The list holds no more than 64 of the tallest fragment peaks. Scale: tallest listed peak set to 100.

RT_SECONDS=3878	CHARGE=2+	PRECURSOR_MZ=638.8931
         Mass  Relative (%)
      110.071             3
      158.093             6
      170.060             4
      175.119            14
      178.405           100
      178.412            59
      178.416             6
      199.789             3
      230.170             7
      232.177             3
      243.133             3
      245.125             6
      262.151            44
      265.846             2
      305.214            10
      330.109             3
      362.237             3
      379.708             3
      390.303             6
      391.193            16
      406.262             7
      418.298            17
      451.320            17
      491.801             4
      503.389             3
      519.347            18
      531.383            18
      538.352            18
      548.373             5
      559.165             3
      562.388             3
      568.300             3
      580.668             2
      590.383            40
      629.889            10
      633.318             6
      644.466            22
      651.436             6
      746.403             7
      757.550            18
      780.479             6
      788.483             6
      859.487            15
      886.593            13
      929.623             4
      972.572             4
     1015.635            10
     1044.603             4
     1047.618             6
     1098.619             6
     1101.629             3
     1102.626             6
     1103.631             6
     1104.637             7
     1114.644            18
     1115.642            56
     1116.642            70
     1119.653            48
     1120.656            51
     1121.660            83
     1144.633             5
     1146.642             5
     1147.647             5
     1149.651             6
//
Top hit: [+304.2071]-LLLLEESR
Probability correct: 99%
Monoisotopic mass: 1275.7723 Da
Precursor error: -0.5 ppm
Matched intensity: 25%
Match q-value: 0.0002
Species: Homo sapiens
Measured neutral mass: 1275.772 Da
Peak labels: 158.093 [y1-NH3], 175.119 [y1], 245.125 [y2-NH3], 262.151 [y2], 305.214 [cleaved tag], 390.303 [a1], 391.193 [y3], 418.298 [b1], 503.389 [a2], 531.383 [b2], 629.889 [precursor-H2O^2], 633.318 [y5], 644.466 [b3], 746.403 [y6], 757.550 [b4], 859.487 [y7], 886.593 [b5], 1015.635 [b6]

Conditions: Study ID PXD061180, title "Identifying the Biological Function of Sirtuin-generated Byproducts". In terms of species, the sample is from Homo sapiens. The sample: strain: HCT116; material: cell lysate; extract: soluble fraction after 48-58 °C heat gradient; multiplexed treatments: water control, O-acetyl-ADP-ribose, ADP-ribose, nicotinamide, NAD, AMP (1 mM each). Protein digestion was performed with trypsin. Instrument: Orbitrap Fusion Lumos, HCD.